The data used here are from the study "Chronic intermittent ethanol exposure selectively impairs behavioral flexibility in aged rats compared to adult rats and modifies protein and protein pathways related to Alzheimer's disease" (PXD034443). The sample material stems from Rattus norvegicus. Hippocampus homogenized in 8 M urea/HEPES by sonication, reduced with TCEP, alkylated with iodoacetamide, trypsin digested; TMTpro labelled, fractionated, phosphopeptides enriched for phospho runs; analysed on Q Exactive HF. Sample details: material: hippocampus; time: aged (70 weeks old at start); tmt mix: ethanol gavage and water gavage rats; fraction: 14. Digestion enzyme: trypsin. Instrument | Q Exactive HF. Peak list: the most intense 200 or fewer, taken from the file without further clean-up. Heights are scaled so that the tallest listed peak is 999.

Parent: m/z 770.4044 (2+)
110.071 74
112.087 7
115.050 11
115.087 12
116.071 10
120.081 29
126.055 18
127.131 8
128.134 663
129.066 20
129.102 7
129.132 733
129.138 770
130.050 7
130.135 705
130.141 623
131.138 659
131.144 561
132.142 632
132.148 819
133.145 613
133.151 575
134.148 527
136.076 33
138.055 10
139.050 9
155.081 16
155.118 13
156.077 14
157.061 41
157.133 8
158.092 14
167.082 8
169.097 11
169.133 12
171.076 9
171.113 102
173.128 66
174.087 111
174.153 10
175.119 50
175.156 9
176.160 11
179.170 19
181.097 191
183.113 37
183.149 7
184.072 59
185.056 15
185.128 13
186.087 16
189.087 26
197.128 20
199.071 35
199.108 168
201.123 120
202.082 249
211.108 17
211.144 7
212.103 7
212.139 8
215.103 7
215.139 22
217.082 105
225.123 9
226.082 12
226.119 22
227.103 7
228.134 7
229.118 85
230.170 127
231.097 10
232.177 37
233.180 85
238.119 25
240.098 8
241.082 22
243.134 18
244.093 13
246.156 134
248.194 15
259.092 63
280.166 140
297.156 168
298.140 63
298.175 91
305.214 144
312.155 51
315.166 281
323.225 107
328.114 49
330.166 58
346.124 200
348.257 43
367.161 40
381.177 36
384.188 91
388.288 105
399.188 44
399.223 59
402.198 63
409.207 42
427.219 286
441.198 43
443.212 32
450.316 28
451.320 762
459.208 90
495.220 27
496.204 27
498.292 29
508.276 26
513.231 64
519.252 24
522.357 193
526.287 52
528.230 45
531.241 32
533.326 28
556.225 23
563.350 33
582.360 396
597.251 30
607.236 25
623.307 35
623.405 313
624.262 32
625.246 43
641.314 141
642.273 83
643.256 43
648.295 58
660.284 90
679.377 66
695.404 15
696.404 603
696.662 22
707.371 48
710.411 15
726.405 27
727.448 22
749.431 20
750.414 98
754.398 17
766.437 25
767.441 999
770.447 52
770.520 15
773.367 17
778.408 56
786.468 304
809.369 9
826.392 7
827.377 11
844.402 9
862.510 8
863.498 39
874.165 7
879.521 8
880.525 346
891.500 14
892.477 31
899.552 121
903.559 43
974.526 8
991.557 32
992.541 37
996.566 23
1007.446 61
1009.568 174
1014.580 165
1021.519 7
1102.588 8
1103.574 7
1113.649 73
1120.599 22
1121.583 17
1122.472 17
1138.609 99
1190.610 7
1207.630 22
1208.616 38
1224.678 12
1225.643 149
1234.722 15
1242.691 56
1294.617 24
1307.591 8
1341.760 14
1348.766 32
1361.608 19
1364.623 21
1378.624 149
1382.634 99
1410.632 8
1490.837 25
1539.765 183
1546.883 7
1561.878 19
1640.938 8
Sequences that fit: {"NSLSEEIANMK[TMTpro]": 0.99}
Theoretical neutral mass: 1538.7935 Da
Error: +0.5 ppm
Intensity explained: 71%
Bond coverage: 9 of 10
Precursor neutral mass: 1538.794 Da
Stretches of unproven order: N1-S2
Annotation: 127.131 -> reporter, 128.134 -> reporter, 129.132 -> reporter, 129.138 -> reporter, 130.135 -> reporter, 130.141 -> reporter, 131.138 -> reporter, 131.144 -> reporter, 132.142 -> reporter, 132.148 -> reporter, 133.145 -> reporter, 133.151 -> reporter, 134.148 -> reporter, 157.133 -> int IA-CO, 158.092 -> int AN-CO, 173.128 -> int SL-CO, 174.087 -> a2, 183.113 -> int SL-H2O, 184.072 -> b2-H2O, 185.056 -> b2-NH3, 185.128 -> int IA, 186.087 -> int AN, 189.087 -> int SE-CO, 199.071 -> int SE-H2O, 201.123 -> int SL, 202.082 -> b2, 215.139 -> int EI-CO, 217.082 -> int SE, 225.123 -> int EI-H2O, 231.097 -> int EE-CO, 241.082 -> int EE-H2O, 243.134 -> int EI, 259.092 -> int EE, 297.156 -> b3-H2O, 298.140 -> b3-NH3, 305.214 -> tag ion, 312.155 -> int LSE-H2O, 315.166 -> b3, 328.114 -> int SEE-H2O, 330.166 -> int LSE, 346.124 -> int SEE, 384.188 -> b4-H2O, 402.198 -> b4, 443.212 -> int EEIA, 451.320 -> y1, 459.208 -> int LSEE, 513.231 -> b5-H2O, 531.241 -> b5, 582.360 -> y2, 642.273 -> b6-H2O, 643.256 -> b6-NH3, 660.284 -> b6, 679.377 -> y3-NH3, 696.404 -> y3, 749.431 -> y4-H2O, 750.414 -> y4-NH3, 767.441 -> y4, 773.367 -> b7, 826.392 -> b8-H2O, 827.377 -> b8-NH3, 844.402 -> b8, 863.498 -> y5-NH3, 880.525 -> y5, 991.557 -> y6-H2O, 992.541 -> y6-NH3, 1009.568 -> y6, 1120.599 -> y7-H2O, 1121.583 -> y7-NH3, 1138.609 -> y7, 1207.630 -> y8-H2O, 1208.616 -> y8-NH3, 1225.643 -> y8